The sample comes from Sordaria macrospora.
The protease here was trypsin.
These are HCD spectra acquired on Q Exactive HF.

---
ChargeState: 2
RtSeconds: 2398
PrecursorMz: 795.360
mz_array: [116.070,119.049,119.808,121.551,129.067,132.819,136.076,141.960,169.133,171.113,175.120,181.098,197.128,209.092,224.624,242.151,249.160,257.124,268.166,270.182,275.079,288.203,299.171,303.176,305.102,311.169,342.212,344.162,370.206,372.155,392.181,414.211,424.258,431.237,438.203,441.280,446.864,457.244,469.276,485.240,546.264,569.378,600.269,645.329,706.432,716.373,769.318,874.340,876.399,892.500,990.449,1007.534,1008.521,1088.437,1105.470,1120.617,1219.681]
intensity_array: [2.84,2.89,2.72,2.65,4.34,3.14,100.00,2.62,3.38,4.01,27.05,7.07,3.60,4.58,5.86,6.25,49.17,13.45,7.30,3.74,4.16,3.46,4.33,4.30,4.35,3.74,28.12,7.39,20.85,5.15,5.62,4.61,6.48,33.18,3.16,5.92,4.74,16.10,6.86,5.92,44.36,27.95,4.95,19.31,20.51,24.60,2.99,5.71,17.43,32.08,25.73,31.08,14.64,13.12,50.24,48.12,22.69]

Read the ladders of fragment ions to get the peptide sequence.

Precursor m/z 795.360 at 2+ works out to 1588.705 Da neutral mass.

The y ions, taken from the C-terminus, build up from water plus a proton (19.018):
y1 175.120: +156.102 = R
y2 303.176: +128.056 = Q
y3 431.237: +128.061 = Q
y4 546.264: +115.027 = D
y5 645.329: +99.065 = V
y6 716.373: +71.044 = A
y7 876.399: +160.026 = C(+57.02)
y8 990.449: +114.050 = N
y9 1105.470: +115.021 = D
Spacing between the final y ion and MH+: 484.24 = a stretch of undetermined residues

b series from the N-terminal end, starting value H+ (1.007):
b2 209.092: +208.085 = a gap (could be A + H, in either order)
b3 372.155: +163.063 = Y
b4 485.240: +113.085 = L/I
b5 600.269: +115.029 = D
b7 874.340: +274.071 = a gap (could be C(+57.02) + N, in either order)

These steps get as far as [208.085]YLDNC[Carbamidomethyl]AVDQQR, leaving the gaps open. Each L may be isoleucine.

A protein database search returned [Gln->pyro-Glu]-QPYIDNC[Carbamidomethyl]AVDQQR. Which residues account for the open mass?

208.085 = [Gln->pyro-Glu]-QP (calculated 208.085)
Peptide mass: 1588.694 Da (calculated).

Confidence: almost certain, 99%
Fragment assignments: Imm-Y 136.08 | int. AV 171.11 | y1 175.12 | a2 181.10 | b2 209.09 | int. QQ 257.12 | int. NC[Carbamidomethyl] 275.08 | y2 303.18 | a3 344.16 | b3 372.16 | int. YID 392.18 | y3-NH3 414.21 | y3 431.24 | a4 457.24 | b4 485.24 | y4 546.26 | b5 600.27 | y5 645.33 | y6 716.37 | b7 874.34 | y7 876.40 | y8 990.45 | y9-NH3 1088.44 | y9 1105.47